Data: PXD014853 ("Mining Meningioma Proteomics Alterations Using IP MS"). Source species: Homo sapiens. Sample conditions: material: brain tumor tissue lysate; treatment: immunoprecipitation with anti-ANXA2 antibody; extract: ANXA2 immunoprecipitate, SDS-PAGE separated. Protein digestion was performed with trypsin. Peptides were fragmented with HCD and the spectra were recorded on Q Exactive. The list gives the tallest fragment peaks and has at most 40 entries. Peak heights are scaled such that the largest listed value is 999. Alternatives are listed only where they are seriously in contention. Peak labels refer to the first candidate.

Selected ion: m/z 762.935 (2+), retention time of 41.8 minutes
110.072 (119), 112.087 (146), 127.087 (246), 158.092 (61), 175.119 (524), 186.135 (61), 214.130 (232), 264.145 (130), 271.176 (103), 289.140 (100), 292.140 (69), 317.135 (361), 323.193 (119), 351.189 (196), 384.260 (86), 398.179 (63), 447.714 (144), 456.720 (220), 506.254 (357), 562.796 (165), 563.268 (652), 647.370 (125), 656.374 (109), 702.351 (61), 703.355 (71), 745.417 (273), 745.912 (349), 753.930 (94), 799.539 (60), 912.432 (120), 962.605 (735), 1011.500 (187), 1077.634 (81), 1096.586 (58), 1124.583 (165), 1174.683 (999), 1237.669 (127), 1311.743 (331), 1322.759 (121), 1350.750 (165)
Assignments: y10 (1174.68) | y8 (962.61) | b4 (563.27) | y1 (175.12) | b8²⁺ (506.25) | y11 (1311.74) | b1 (214.13) | b7²⁺ (456.72) | b2 (351.19) | b8 (1011.50) | b11 (1350.75) | b9²⁺ (562.80) | b9 (1124.58) | Imm-R-NH3 (112.09) | b7-H2O²⁺ (447.71) | b10 (1237.67) | y11-H2O²⁺ (647.37) | a11 (1322.76) | b7 (912.43) | a2 (323.19) | Imm-H (110.07) | y11²⁺ (656.37) | y2-NH3 (271.18) | p-H2O²⁺ (753.93) | y3-NH3 (384.26) | y9 (1077.63) | b6-H2O²⁺ (398.18) | a1 (186.14) | y1-NH3 (158.09) | y7 (799.54) | a9 (1096.59)
Leading candidate: (cam)-RHPDYSVVLLLR (85%)
Elemental formula: C69H113N21O18
From protein: Albumin (ALB, P02768)
Protein's organism: Homo sapiens
Precursor neutral mass: 1523.855 Da
Order taken from the database: S6-V7